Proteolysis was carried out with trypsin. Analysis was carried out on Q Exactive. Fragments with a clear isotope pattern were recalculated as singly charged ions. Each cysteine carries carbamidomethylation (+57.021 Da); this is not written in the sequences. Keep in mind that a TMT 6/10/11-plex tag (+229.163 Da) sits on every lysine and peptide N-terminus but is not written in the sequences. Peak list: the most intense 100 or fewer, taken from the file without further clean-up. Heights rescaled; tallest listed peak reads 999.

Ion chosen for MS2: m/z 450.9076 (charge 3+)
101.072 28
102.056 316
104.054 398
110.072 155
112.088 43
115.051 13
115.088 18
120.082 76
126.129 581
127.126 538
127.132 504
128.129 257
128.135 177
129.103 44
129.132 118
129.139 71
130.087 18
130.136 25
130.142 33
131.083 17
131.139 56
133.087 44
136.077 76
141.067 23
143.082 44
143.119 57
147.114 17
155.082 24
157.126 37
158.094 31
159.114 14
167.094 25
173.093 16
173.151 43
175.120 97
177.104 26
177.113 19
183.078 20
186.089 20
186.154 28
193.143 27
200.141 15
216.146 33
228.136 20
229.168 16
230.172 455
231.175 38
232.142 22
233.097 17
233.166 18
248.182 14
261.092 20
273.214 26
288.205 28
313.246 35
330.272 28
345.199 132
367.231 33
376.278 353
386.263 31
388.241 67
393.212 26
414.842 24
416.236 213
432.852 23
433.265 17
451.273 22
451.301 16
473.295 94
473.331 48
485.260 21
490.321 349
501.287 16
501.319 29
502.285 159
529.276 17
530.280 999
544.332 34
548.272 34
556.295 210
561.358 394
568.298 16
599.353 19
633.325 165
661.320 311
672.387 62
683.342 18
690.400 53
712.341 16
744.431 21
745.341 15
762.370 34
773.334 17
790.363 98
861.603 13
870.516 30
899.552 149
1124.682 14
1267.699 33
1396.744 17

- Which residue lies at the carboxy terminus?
  Lysine, written K.

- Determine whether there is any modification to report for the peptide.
  No, nothing to report.

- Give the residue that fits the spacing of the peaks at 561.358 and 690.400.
  The gap amounts to 129.042; the matching residue is glutamate (E) at residue mass 129.043.

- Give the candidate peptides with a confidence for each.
  DANMEANK
Confidence: very high, 99%
Alternative assignments: none in contention

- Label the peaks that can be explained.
  102.056 (immonium E), 104.054 (immonium M), 126.129 (tag reporter), 127.126 (tag reporter), 127.132 (tag reporter), 128.129 (tag reporter), 128.135 (tag reporter), 129.132 (tag reporter), 129.139 (tag reporter), 130.136 (tag reporter), 130.142 (tag reporter), 131.139 (tag reporter), 158.094 (AN-CO internal), 186.089 (AN internal), 230.172 (intact tag), 231.175 (intact tag isotope), 233.097 (ME-CO internal), 261.092 (ME internal), 345.199 (b1), 376.278 (y1), 388.241 (a2), 416.236 (b2), 473.295 (y2-NH3), 490.321 (y2), 502.285 (a3), 530.280 (b3), 544.332 (y3-NH3), 561.358 (y3), 633.325 (a4), 661.320 (b4), 672.387 (y4-H2O), 690.400 (y4), 762.370 (a5), 773.334 (b5-NH3), 790.363 (b5)

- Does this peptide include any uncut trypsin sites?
  Count: 0.

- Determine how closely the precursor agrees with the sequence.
  The mass error is -0.4 ppm, as the calculated m/z is 450.9078.

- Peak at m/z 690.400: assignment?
  Assignment for m/z 690.400: y4, i.e. the last 4 residues (EANK), charge 1+.

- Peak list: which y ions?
  y1, y2, y3 and y4.